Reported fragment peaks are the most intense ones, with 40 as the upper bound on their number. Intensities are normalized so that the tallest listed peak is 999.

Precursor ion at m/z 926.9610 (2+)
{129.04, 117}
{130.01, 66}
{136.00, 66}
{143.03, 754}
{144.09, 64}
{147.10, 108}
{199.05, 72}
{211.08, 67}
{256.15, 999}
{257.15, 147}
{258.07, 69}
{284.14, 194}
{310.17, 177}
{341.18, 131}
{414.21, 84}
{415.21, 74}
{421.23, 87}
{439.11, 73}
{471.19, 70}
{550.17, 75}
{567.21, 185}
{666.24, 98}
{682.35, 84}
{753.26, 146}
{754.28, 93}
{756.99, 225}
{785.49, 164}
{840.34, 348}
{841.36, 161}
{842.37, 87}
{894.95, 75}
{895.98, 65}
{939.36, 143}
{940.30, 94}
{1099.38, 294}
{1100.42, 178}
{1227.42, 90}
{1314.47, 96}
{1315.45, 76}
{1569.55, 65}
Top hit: (+57.02)-LLGPTSQC(+57.02)VSSVQEYK
Confidence in the match: 0.80
Measured neutral mass: 1851.907 Da
What each peak is: y1-H2O = 129.04; Imm-Y = 136.00; a1 = 143.03; y1 = 147.10; a2 = 256.15; b2 = 284.14; y2 = 310.17; b3 = 341.18; y3 = 439.11; y4 = 567.21; y5 = 666.24; y6 = 753.26; b7 = 754.28; y13^2 = 756.99; y14^2 = 785.49; y7 = 840.34; y7+i = 841.36; y8 = 939.36; y8+i = 940.30; y9 = 1099.38; y10 = 1227.42; y11 = 1314.47; y11+i = 1315.45; y14 = 1569.55

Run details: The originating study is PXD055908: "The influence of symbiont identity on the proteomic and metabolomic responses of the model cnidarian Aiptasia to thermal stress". The sample is from Exaiptasia diaphana. Proteins were digested with trypsin. Mass spectrometer Orbitrap Fusion Lumos, fragmentation HCD. Fragment masses are of low resolution, good to about 0.5 m/z.